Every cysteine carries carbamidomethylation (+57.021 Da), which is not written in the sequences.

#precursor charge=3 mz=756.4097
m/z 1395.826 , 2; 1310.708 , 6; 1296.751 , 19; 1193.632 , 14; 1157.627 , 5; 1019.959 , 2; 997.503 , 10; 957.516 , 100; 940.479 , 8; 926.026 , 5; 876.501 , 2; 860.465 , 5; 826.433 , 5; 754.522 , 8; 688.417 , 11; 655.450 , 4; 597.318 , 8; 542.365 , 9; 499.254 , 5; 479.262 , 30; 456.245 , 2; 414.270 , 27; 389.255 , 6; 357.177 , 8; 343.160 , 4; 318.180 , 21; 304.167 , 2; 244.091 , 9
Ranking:
  NELREALNGLTVPGDMGLIVR [90%]
Molecular formula: C97H167N29O31S
Theoretical neutral mass: 2266.2104 Da
Share of listed intensity explained: 66%
Bond coverage: 9 of 20
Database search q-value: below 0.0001
Organism: Pseudomonas putida
Measured neutral mass: 2266.207 Da
Stretches of unproven order: N1-E2, R4-L7, T11-V12, G14-D15, M16-R21
Peak assignments: 688.417 y(6); 860.465 y(8); 957.516 y(9); 479.262 y(9)(2+); 1157.627 y(11); 244.091 b(2); 357.177 b(3); 826.433 b(7); 940.479 b(8); 997.503 b(9); 499.254 b(9)(2+); 1310.708 b(12); 1193.632 b(11)-18; 597.318 b(11)-18(2+)
Likely co-fragmented peptide: IGFVVDQLVGQEEVVIKPLGK, charge 3, m/z 756.44; its peaks: 318.180 b(3); 414.270 y(4); 542.365 y(5); 655.450 y(6); 754.522 y(7); 1296.751 y(12); 1395.826 y(13)

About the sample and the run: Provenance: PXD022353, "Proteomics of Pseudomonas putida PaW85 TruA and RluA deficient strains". Sample from Pseudomonas putida KT2440. Sample conditions: strain: PaW85 (KT2440 isogenic); material: whole cells; genotype: rluA deletion; medium: M9 glucose + casamino acids; time: mid-log phase. Protease used: trypsin. The data come from LTQ Orbitrap XL.